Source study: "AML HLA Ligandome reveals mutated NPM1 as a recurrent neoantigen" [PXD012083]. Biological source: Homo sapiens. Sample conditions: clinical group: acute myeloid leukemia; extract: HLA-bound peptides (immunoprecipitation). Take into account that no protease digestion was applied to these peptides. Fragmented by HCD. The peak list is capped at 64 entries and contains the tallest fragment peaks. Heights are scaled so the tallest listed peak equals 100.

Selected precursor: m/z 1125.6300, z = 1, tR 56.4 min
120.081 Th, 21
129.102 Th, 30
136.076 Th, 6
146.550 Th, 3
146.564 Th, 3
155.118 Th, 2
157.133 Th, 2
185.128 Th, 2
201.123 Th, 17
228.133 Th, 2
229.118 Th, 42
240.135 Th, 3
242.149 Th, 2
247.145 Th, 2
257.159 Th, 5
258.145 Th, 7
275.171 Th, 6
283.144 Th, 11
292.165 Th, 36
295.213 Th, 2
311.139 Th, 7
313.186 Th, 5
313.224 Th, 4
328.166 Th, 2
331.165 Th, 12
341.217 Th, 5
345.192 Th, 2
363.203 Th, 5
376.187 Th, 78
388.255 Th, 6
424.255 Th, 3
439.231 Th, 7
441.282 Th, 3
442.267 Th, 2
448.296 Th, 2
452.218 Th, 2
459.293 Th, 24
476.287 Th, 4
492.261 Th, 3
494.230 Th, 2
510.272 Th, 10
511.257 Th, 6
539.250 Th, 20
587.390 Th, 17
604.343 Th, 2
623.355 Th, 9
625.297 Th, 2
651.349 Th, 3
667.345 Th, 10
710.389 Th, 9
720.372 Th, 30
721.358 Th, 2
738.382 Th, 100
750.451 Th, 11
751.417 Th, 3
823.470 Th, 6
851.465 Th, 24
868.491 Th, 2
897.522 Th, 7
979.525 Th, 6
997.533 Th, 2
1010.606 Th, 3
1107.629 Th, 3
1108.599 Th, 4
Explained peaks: {"y2 +QK": 275.171, "y3 +I": 388.255, "y4 +A": 459.293, "y5 +K": 587.390, "y6 +Y": 750.451, "y7 +F": 897.522, "y8 +I": 1010.606, "b2 +DI": 229.118, "b3 +F": 376.187, "b4 +Y": 539.250, "b5 +K": 667.345, "b6 +A": 738.382, "b7 +I": 851.465, "b8 +Q": 979.525, "y1-H2O": 129.102, "y2-H2O": 257.159, "y4-H2O": 441.282, "y4-NH3": 442.267, "b6-H2O": 720.372, "b6-NH3": 721.358, "a2": 201.123, "a4": 511.257, "a6": 710.389, "a7": 823.470, "prec-H2O": 1107.629, "prec-NH3": 1108.599, "int(AI-CO)": 157.133, "int(AI)": 185.128, "int(IQ)": 242.149, "int(FY-CO)": 283.144, "int(YK)": 292.165, "int(FY)": 311.139, "int(AIQ)": 313.186, "int(KAI)": 313.224, "int(YKA)": 363.203, "int(FYK)": 439.231, "int(YKAI)": 476.287, "int(FYKA)": 510.272, "imm(F)": 120.081, "imm(Y)": 136.076}
Proposed sequence: DIFYKAIQK
Confidence in the match: 99%
Lower-ranked matches: none found
Modifications: none; Formula: C54H84N12O14; Theoretical neutral mass: 1124.6230 Da; Precursor error: -0.2 ppm; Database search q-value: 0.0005; Organism: Homo sapiens; Order taken from the database: none